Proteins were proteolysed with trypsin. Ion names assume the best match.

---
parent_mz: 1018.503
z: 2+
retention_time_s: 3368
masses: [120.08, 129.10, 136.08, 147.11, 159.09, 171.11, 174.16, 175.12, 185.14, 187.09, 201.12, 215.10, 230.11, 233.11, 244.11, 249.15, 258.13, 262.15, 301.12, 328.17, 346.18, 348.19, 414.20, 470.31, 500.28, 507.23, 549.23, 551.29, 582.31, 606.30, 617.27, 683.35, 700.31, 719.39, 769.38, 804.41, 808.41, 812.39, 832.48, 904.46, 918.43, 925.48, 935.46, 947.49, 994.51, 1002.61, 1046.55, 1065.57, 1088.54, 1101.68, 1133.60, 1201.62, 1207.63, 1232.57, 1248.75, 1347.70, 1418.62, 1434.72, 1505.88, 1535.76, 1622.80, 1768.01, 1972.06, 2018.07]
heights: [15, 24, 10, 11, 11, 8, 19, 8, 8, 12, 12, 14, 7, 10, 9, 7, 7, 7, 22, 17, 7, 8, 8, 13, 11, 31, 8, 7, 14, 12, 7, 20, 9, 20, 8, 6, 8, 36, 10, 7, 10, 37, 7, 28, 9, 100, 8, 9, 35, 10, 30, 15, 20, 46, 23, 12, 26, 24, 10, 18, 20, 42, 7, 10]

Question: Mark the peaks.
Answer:
175.12	y1
262.15	y2
507.23	y5
606.30	y6
719.39	y7
832.48	y8
1046.55	y10
1133.60	y11
1347.70	y13
1434.72	y14
1535.76	y15
1622.80	y16
925.48	y18^2
301.12	b3
414.20	b4

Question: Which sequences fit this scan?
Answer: DANLSTSDVSDVILVGGMSR (confident)
Likely co-fragmented peptide: QTGATASGIFVPPPIAAPAIR/2 at m/z 1018.07, with y10 1002.61, y11 1101.68, y12 1248.75, y15 1505.88